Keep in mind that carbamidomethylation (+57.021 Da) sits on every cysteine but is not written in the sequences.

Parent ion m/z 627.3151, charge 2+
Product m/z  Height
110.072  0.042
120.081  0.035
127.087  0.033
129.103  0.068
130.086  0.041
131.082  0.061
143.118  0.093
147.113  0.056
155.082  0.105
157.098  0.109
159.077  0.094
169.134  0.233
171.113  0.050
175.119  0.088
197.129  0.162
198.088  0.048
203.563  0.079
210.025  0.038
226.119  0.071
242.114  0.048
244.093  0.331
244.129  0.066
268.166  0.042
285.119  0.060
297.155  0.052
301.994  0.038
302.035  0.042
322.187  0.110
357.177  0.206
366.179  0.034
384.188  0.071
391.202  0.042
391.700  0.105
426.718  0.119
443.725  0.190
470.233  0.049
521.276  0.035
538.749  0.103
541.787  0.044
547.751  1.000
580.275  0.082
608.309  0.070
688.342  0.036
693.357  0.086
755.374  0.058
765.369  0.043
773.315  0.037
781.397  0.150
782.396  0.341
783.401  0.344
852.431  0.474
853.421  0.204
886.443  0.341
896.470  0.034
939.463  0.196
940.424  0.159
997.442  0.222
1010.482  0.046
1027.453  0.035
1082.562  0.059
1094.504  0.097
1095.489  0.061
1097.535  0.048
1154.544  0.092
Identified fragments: [(147.113, "y1"), (521.276, "y4"), (608.309, "y5"), (755.374, "y6"), (852.431, "y7"), (426.718, "y7²⁺"), (939.463, "y8"), (470.233, "y8²⁺"), (1010.482, "y9"), (1097.535, "y10"), (1154.544, "y11"), (157.098, "b2"), (244.129, "b3"), (130.086, "y1-NH3"), (226.119, "b3-H2O"), (297.155, "b4-H2O"), (384.188, "b5-H2O"), (129.103, "a2"), (120.081, "Imm-F")]
Candidates, best first:
* VGSASPFSTCLK (very strong)
Modifications: only the fixed ones; Formula: C54H88N14O18S; Theoretical neutral mass: 1252.6122 Da; Share of listed intensity explained: 23%; Protein's organism: Homo sapiens

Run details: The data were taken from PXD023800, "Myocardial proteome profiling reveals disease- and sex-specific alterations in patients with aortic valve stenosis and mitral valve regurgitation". The material is from Homo sapiens. For digestion, trypsin was used. These are HCD spectra.